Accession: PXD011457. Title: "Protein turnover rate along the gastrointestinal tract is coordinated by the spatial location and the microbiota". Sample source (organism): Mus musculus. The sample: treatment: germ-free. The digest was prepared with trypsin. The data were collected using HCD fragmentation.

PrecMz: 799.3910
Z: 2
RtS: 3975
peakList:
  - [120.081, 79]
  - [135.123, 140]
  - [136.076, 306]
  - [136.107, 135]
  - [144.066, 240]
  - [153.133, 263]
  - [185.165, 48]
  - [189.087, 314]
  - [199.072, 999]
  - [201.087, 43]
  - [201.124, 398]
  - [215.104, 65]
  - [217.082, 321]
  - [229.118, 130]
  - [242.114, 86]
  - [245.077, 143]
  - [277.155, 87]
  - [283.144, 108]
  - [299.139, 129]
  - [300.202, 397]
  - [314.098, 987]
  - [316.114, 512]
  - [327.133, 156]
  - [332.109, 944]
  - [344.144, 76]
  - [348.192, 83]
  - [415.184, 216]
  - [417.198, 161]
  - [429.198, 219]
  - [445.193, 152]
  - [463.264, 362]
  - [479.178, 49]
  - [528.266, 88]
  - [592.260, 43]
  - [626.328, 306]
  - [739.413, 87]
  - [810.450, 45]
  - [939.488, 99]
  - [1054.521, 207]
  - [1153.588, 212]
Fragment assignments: 199.072 b2-H2O; 314.098 b3-H2O; 332.109 b3; 316.114 internal-DEA; 201.124 internal-DI-CO; 300.202 y2; 463.264 y3; 217.082 b2; 189.087 a2; 626.328 y4; 136.076 imm Y; 153.133 y1; 429.198 internal-DEAI; 415.184 internal-VDEA; 1153.588 y9; 1054.521 y8; 417.198 a4; 327.133 internal-YY; 445.193 b4; 245.077 internal-DE; 135.123 y1-H2O; 136.107 y1-NH3; 229.118 internal-DI; 299.139 internal-YY-CO; 939.488 y7; 739.413 y5; 277.155 internal-IY; 348.192 internal-AIY; 120.081 imm F; 344.144 internal-VDE; 215.104 internal-VD; 810.450 y6; 201.087 internal-EA
Interpretation: DTDIVDEAIYYFK[+6.0201] 0.99
Mods: a heavy SILAC label on K13; Monoisotopic mass: 1596.7655 Da; Precursor mass error: +1.2 ppm; Share of listed intensity explained: 93%; Bonds covered: 11 of 12; From protein: Actin-related protein 2/3 complex subunit 3 (Arpc3, Q9JM76); Protein positions: 38-50; Protein's organism: Mus musculus; Residues the ladder does not order: D1-T2